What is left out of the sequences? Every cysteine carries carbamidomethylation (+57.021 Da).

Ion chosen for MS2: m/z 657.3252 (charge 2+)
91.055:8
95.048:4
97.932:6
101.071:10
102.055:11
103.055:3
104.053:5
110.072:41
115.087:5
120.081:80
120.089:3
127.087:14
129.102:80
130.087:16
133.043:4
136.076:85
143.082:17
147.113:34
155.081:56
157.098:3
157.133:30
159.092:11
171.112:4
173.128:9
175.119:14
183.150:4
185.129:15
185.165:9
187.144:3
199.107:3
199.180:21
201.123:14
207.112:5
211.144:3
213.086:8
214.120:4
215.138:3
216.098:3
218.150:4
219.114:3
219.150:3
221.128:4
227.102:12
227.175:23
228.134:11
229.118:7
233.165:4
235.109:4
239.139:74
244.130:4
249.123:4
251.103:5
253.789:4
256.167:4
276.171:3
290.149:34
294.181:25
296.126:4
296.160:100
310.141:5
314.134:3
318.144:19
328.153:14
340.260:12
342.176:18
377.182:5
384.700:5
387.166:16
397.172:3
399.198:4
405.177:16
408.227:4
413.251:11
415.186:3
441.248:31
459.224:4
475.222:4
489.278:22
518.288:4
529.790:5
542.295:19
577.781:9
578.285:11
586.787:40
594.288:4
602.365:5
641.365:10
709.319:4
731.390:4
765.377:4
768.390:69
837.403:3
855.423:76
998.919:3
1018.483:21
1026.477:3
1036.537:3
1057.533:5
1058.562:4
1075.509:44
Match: [+27.9949]-LPGYSPETFFK [0.85]
Chemical formula: C64H88N12O18
Calculated mass: 1312.6340 Da
Precursor error: +1.4 ppm
Explained intensity: 64%
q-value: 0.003
Source protein: Vitellogenin (NEMVEDRAFT_v1g205229, A7S177)
Location: 1173-1183
Species: Nematostella vectensis
Neutral mass: 1312.636 Da
Stretches of unproven order: P6-E7
Fragment assignments:
mz,ion
102.055,Imm-E
120.081,Imm-F
127.087,int PG-CO
129.102,y_1-H2O
130.087,y_1-NH3
136.076,Imm-Y
147.113,y_1
155.081,int PG
199.107,int PE-CO
211.144,a_2
221.128,b_2-H2O
227.102,int PE
239.139,b_2
249.123,int TF
251.103,int YS
276.171,y_2-H2O
294.181,y_2
296.126,int SPE-H2O
296.160,b_3
314.134,int SPE
318.144,int PGY
384.700,y_6++
405.177,int PGYS
441.248,y_3
459.224,b_4
475.222,int PETF
542.295,y_4
577.781,y_10-H2O++
578.285,y_10-H2O++ 13C
586.787,y_10++
768.390,y_6
855.423,y_7
1018.483,y_8
1075.509,y_9

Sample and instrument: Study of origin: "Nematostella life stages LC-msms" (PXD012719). Sampled organism(s): Nematostella vectensis. The enzyme used for digestion was trypsin. Precursors were fragmented using HCD; instrument: Q Exactive.